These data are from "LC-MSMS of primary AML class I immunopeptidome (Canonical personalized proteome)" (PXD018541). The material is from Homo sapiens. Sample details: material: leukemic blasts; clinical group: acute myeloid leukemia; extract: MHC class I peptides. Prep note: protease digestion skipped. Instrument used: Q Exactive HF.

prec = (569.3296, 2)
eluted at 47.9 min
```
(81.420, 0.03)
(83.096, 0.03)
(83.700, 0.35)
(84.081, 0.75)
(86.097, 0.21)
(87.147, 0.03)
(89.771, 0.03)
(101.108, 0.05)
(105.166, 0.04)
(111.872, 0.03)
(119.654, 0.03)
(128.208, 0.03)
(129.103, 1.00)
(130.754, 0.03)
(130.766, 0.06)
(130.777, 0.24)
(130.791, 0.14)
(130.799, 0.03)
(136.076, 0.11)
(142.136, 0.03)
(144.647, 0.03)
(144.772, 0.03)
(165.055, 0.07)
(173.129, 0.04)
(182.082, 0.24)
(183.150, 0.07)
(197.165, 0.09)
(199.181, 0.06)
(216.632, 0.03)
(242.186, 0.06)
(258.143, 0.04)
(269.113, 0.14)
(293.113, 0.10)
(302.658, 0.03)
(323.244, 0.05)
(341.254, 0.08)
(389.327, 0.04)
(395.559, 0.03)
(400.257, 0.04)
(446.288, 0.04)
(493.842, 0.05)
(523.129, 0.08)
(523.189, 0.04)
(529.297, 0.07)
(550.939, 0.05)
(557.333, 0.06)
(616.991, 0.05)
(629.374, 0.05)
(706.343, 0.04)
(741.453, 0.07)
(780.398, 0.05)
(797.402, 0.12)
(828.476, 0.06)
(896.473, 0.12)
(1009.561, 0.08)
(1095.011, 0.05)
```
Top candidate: KLVSEKLASY
Estimated confidence: 99%
Modifications: none | Molecular formula: C52H88N12O16 | Calculated mass: 1136.6441 Da | Matched intensity: 38% | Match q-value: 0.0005
Peak assignments:
Imm-K-NH3	84.081
Imm-L/I	86.097
a1+	101.108
Imm-Y	136.076
y1+	182.082
b2+	242.186
y2+	269.113
b3-H2O+	323.244
b3+	341.254
KLAS internal	400.257
b5+	557.333
y7+	797.402
y8+	896.473
y9+	1009.561